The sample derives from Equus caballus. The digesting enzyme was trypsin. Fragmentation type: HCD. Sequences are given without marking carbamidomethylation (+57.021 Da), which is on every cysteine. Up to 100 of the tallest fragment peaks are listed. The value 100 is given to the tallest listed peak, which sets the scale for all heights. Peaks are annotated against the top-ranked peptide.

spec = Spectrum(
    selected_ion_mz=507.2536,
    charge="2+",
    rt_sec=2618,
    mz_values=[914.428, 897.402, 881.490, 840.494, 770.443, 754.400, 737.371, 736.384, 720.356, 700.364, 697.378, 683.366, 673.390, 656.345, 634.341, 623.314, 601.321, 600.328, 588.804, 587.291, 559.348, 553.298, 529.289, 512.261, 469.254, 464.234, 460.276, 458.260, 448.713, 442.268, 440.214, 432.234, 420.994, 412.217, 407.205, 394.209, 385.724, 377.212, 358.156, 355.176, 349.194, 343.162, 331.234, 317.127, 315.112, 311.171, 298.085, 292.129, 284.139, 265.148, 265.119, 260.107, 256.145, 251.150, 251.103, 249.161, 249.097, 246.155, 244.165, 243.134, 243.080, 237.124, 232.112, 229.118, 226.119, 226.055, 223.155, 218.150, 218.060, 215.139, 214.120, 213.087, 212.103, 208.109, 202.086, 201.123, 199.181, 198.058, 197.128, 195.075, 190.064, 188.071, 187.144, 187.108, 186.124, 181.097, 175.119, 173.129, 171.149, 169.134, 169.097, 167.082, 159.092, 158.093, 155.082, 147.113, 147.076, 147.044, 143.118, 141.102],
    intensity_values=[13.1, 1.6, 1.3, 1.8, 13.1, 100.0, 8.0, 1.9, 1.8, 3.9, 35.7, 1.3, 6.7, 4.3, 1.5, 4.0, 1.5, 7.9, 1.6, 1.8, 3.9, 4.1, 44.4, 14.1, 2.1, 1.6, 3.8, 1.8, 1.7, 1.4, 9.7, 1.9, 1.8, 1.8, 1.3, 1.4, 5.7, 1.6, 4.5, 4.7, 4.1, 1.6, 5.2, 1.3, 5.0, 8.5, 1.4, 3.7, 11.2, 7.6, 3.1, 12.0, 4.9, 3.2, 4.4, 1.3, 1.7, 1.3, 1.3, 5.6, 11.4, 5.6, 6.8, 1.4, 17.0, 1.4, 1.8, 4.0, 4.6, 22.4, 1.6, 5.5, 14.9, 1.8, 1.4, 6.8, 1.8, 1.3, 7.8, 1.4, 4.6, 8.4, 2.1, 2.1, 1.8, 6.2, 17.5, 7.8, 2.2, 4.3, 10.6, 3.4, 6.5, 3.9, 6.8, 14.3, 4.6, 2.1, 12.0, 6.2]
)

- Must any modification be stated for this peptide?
  The answer is no.

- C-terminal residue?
  R = arginine.

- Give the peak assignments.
  141.102 (internal PA-CO), 155.082 (internal GP), 158.093 (y1-NH3), 159.092 (immonium W), 169.097 (internal PA), 175.119 (y1), 190.064 (internal CG-CO), 218.060 (internal CG), 226.119 (internal GPA), 232.112 (a2), 246.155 (y2), 256.145 (internal PW-CO), 260.107 (b2), 265.148 (y4 2+), 284.139 (internal PW), 315.112 (internal CGP), 317.127 (b3), 349.194 (y6 2+), 355.176 (internal APW), 432.234 (y3), 512.261 (y4-NH3), 529.289 (y4), 600.328 (y5), 697.378 (y6), 737.371 (y7-NH3), 754.400 (y7), 897.402 (y8-NH3), 914.428 (y8)

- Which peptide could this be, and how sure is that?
  1. VCGPAPWAR	secure, 99%

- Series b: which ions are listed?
  b2 and b3.